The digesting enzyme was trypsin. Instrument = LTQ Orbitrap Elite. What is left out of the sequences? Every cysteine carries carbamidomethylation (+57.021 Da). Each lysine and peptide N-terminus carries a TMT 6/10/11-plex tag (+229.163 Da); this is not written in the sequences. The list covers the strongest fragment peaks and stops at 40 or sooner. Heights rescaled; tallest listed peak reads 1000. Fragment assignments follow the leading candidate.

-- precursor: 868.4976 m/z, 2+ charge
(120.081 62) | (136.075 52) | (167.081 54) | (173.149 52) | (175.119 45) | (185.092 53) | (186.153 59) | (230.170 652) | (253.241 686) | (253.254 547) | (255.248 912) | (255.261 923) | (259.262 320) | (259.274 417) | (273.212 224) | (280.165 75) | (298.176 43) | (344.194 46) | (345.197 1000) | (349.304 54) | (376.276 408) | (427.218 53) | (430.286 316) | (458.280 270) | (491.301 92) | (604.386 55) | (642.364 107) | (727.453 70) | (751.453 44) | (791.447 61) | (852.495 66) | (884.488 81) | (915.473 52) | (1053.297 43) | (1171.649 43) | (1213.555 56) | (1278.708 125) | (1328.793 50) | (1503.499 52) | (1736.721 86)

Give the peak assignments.
y1: 376.276
y2: 491.301
y3: 604.386
y4: 751.453
y5: 852.495
y9: 1278.708
b1: 345.197
b2: 458.280
b4: 642.364
b6: 884.488
a2: 430.286
internal LPS-H2O: 280.165
internal LPS: 298.176
internal PSLE: 427.218
imm. F: 120.081
tag ion: 230.170

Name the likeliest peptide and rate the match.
{"DLPSLETFLDK": "firm"}

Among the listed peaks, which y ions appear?
y1, y2, y3, y4, y5 and y9.